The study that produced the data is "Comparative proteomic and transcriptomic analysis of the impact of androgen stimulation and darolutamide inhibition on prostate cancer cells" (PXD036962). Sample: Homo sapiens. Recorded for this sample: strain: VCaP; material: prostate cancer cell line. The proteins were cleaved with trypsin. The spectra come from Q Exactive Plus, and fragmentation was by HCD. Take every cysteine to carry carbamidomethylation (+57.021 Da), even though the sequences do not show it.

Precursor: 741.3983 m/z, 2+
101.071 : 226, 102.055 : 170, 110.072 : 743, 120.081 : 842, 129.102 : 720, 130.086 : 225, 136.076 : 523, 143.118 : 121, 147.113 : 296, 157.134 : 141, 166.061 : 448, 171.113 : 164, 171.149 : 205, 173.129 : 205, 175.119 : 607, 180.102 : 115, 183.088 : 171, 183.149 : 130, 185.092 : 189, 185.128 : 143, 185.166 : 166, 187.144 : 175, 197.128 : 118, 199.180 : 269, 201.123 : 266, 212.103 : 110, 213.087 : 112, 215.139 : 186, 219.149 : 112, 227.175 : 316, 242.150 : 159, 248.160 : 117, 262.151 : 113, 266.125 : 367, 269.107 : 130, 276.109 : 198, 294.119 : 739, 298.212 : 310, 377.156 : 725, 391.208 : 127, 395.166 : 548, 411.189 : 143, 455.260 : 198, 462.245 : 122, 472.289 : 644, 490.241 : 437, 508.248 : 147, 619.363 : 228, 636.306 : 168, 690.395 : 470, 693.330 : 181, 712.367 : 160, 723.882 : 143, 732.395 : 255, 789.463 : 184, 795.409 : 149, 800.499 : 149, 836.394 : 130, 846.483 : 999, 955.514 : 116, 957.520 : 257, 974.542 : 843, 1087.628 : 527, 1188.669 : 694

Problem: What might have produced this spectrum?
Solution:
1) [Formyl]-HQTLQGVAFPISR (90%)

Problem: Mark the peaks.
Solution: 846.483 [y8] | 974.542 [y9] | 120.081 [Imm-F] | 110.072 [Imm-H] | 294.119 [b2] | 377.156 [b3-H2O] | 1188.669 [y11] | 472.289 [y4] | 175.119 [y1] | 395.166 [b3] | 1087.628 [y10] | 690.395 [y6] | 166.061 [b1] | 490.241 [b4-H2O] | 266.125 [a2] | 201.123 [int IS] | 957.520 [y9-NH3] | 732.395 [precursor-H2O^2+] | 619.363 [y5] | 101.071 [Imm-Q] | 173.129 [int IS-CO] | 276.109 [b2-H2O] | 455.260 [y4-NH3] | 215.139 [int TL] | 789.463 [y7] | 693.330 [b6] | 187.144 [int TL-CO] | 636.306 [b5] | 171.113 [int VA] | 242.150 [int LQ] | 508.248 [b4] | 143.118 [int VA-CO] | 197.128 [int TL-H2O] | 262.151 [y2]

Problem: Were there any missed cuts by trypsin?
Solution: None.